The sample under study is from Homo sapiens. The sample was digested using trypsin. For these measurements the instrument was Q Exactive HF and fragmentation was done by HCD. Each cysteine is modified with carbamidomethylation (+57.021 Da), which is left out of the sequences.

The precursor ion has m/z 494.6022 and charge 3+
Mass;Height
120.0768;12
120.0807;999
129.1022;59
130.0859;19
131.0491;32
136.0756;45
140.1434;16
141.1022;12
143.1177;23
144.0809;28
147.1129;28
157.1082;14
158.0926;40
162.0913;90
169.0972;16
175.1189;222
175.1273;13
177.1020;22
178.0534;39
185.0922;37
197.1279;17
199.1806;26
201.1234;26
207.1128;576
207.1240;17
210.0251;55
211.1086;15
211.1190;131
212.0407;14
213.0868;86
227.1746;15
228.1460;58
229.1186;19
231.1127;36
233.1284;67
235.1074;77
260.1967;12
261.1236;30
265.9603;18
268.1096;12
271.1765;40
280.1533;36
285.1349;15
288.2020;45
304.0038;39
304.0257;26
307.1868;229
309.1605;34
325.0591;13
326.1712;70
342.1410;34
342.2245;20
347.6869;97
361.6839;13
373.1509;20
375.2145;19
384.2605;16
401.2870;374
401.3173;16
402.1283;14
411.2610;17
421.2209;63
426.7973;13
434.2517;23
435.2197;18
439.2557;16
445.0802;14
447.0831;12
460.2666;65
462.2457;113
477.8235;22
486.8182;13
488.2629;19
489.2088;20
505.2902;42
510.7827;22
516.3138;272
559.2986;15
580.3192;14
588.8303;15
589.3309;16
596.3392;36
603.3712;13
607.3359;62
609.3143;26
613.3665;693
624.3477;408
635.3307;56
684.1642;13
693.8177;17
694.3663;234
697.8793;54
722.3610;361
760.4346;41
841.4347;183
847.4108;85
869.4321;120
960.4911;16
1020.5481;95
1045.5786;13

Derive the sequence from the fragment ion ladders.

Precursor (3+) at m/z 494.6022: neutral mass 1480.785 Da.

y ladder (C-terminus first), start = water + proton (19.018):
y1 175.1189: +156.1011 = R
y2 288.2020: +113.0831 = L/I
y3 401.2870: +113.0850 = L/I
y4 516.3138: +115.0268 = D
y5 613.3665: +97.0527 = P
y6 760.4346: +147.0681 = F
y8 1020.5481: +260.1135 = maybe L/I + M(+15.99), or P + Y; order not shown
From the end of the y ladder to the whole peptide (MH+): 461.24 = a gap (residues unknown)

b ladder as read from the N-terminus, with a proton (1.007) as the base:
b2 235.1074: +234.1001 = maybe A + Y, or F + S, or H + P; order not shown
b4 462.2457: +227.1383 = maybe A + R, or L/I + N, or Q + V; order not shown
b5 559.2986: +97.0529 = P
b6 722.3610: +163.0624 = Y
b7 869.4321: +147.0711 = F

Partial sequence: [234.1001][227.1383]PYFPDLLR. L is written for L/I.

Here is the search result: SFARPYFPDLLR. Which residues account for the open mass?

SF weighs 234.100, for the gap of 234.1001.
AR weighs 227.138, for the gap of 227.1383.
Calculated mass 1480.783 Da; observed 1480.785 Da.

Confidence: 99%
Marked peaks: 120.0807 Imm-F; 136.0756 Imm-Y; 157.1082 y1-H2O; 158.0926 y1-NH3; 175.1189 y1; 185.0922 PD-CO internal; 199.1806 LL-CO internal; 201.1234 DL-CO internal; 207.1128 a2; 213.0868 PD internal; 227.1746 LL internal; 228.1460 AR internal; 229.1186 DL internal; 233.1284 PY-CO internal; 235.1074 b2; 261.1236 PY internal; 271.1765 y2-NH3; 280.1533 b5^2+; 288.2020 y2; 307.1868 y5^2+; 326.1712 PDL internal; 361.6839 b6^2+; 375.2145 FAR internal; 384.2605 y3-NH3; 401.2870 y3; 434.2517 a4; 435.2197 b7^2+; 439.2557 PDLL internal; 462.2457 b4; 488.2629 ARPY internal; 510.7827 y8^2+; 516.3138 y4; 559.2986 b5; 580.3192 y9-NH3^2+; 588.8303 y9^2+; 589.3309 y9^2+ iso1; 596.3392 y5-NH3; 613.3665 y5; 624.3477 y10^2+; 694.3663 a6; 697.8793 y11^2+; 722.3610 b6; 760.4346 y6; 841.4347 a7; 869.4321 b7; 1020.5481 y8